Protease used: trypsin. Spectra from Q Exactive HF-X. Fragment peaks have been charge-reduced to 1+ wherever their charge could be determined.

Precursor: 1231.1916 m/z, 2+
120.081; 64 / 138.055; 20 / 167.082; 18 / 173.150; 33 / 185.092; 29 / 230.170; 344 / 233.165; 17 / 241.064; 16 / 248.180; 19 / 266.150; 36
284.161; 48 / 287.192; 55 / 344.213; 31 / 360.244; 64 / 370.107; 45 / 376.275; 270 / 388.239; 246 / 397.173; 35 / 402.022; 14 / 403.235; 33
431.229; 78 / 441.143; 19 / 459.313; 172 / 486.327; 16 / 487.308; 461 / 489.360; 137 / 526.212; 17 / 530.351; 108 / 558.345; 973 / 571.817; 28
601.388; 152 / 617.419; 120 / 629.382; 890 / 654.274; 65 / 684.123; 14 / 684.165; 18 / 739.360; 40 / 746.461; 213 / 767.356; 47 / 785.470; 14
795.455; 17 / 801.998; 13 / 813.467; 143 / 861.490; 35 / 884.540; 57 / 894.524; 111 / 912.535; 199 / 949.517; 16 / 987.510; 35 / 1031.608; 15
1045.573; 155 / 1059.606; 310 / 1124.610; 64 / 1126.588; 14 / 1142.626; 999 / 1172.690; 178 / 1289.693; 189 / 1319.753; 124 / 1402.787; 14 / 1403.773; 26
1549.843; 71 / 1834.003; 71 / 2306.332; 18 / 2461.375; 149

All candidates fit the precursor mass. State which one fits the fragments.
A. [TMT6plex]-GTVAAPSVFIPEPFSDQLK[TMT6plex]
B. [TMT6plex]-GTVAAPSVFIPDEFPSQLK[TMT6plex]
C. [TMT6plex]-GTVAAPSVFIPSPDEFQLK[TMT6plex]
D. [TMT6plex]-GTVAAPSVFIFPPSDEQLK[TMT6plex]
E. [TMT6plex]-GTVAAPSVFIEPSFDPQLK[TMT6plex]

Candidate D. In terms of matched b and y ions, the counts are 15 for A, 15 for B, 15 for C, 20 for D and 15 for E.

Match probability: 99%
Fragment matches: y1 376.28 | y2 489.36 | y3 617.42 | y4 746.46 | y5 861.49 | y7 1045.57 | y8 1142.63 | y9 1289.69 | y10 1402.79 | y11 1549.84 | b1 287.19 | b2 388.24 | b3 487.31 | b4 558.35 | b5 629.38 | b7 813.47 | b8 912.54 | b9 1059.61 | b10 1172.69 | b11 1319.75 | y8-H2O 1124.61 | b7-H2O 795.46 | b8-H2O 894.52 | a2 360.24 | a3 459.31 | a4 530.35 | a5 601.39 | a7 785.47 | a8 884.54 | a9 1031.61 | prec 2461.38 | int PS-H2O 167.08 | int PS 185.09 | int PSV-H2O 266.15 | int PSV 284.16 | int PPSD 397.17 | int PSVF 431.23 | int PPSDE 526.21 | int PPSDEQ 654.27 | immonium F 120.08 | intact tag 230.17